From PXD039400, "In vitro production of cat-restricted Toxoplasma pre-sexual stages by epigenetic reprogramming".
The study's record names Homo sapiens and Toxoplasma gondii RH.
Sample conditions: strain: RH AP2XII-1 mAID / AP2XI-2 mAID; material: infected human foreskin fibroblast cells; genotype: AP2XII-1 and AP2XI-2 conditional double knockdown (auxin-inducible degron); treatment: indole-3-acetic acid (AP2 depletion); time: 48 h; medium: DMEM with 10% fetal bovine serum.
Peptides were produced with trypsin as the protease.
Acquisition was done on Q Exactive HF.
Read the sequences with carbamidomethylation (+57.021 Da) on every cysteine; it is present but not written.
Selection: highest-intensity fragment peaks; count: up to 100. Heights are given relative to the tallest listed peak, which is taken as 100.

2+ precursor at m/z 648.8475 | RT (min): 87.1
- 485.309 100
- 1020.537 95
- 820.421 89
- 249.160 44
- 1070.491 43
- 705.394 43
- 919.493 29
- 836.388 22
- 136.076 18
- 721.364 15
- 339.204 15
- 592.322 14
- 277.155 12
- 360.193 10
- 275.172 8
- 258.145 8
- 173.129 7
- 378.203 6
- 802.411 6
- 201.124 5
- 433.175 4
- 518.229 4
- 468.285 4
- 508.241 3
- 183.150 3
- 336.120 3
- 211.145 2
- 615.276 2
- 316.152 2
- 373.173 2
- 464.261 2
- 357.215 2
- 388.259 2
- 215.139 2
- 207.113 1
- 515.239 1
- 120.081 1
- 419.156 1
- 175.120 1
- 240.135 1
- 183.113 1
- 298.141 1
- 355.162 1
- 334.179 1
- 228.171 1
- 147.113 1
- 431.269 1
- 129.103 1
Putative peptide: YITVN(deam)GYPIQK
Confidence in the match: 0.99
Alternatives: none close
Elemental formula: C61H93N13O18
Calculated mass: 1295.6762 Da
Error: +3.3 ppm
Protein's organism: Toxoplasma gondii
Neutral mass: 1295.680 Da
Assignments: 129.103 = y1-H2O, 136.076 = Imm-Y, 147.113 = y1, 173.129 = internal-TV-CO, 183.113 = internal-TV-H2O, 183.150 = internal-PI-CO, 201.124 = internal-TV, 211.145 = internal-PI, 215.139 = internal-IT, 249.160 = a2, 258.145 = y2-NH3, 275.172 = y2, 277.155 = b2, 298.141 = internal-TVN(deam)-H2O, 316.152 = internal-TVN(deam), 336.120 = internal-N(deam)GY, 339.204 = internal-PIQ, 360.193 = b3-H2O, 373.173 = internal-TVN(deam)G, 378.203 = b3, 388.259 = y3, 433.175 = internal-N(deam)GYP, 468.285 = y4-NH3, 485.309 = y4, 705.394 = y6, 820.421 = y7, 919.493 = y8, 1020.537 = y9